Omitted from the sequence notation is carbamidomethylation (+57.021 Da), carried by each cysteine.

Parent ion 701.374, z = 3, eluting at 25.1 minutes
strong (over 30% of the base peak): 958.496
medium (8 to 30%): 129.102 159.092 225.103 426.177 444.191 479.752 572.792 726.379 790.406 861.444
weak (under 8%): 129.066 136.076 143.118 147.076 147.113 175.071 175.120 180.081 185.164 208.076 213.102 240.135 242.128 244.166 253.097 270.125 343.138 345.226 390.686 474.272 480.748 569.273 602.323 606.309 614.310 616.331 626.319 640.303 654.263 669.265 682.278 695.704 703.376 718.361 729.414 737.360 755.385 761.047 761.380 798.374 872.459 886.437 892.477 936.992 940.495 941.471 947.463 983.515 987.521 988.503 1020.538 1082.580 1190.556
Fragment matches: {"147.113": "y1", "244.166": "y2", "726.379": "y8", "983.515": "y10", "1082.580": "y11", "872.459": "y17++", "936.992": "y18++", "987.521": "y19++", "616.331": "b6", "729.414": "b7", "892.477": "b8", "1020.538": "b9", "129.102": "y1-H2O", "242.128": "y5-H2O++", "695.704": "precursor-NH3+++", "136.076": "Imm-Y"}
Possible sequences:
#1 KTESGLLYQVEKPGAGEAPK [very likely]
PTMs: none
Share of listed intensity explained: 17%
Cleavages seen: 11 of 19
Order not shown by the fragments: S4-L6, E11-K12, P13-A18

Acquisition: The proteins had been digested by trypsin. The mass spectrometer used was LTQ Orbitrap Elite, with HCD as the fragmentation method.